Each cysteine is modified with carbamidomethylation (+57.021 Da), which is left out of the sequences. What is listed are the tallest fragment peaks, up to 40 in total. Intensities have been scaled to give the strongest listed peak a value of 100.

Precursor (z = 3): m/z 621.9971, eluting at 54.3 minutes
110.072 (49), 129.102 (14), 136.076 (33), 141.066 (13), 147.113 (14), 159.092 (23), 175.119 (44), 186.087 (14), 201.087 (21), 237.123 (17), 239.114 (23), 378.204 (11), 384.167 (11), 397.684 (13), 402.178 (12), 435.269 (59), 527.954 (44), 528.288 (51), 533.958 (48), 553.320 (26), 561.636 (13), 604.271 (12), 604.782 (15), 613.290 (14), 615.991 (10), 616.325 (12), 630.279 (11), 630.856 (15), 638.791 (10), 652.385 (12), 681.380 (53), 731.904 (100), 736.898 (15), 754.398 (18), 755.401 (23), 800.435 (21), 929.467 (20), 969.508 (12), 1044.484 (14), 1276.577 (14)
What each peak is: y1 +R 175.119; y8^2 435.269; y11^2 +YLD 630.856; y12^2 +T 681.380; y13^2 +T 731.904; y14^2 +H 800.435; y14^3 533.958; b3 +YTH 402.178; b5 +TT 604.271; b6^2 +Y 384.167; a2 237.123; p-18^3 615.991; p-17^3 616.325; int. TH 239.114; int. TYL 378.204; immonium H 110.072; immonium Y 136.076
Candidates, best first:
  YTHTTYLDTLGRPAVR, high
Chemical formula: C83H130N24O25; Mass error: +3.0 ppm; Matched intensity: 56%; Bond coverage: 7 of 15; Organism: Phaffia rhodozyma; Observed mass: 1862.969 Da; Stretches of unproven order: Y1-T2, L7-D8, T9-V15

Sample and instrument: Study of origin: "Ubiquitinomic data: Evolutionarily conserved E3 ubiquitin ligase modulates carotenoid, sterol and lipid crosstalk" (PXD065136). The material is from Phaffia rhodozyma. Sample details: strain: CBS 6938; material: cells; time: 12 h culture; extract: K-ε-GG ubiquitin remnant peptide enrichment. The digestion used trypsin. The spectra come from Q Exactive HF-X, and fragmentation was by HCD.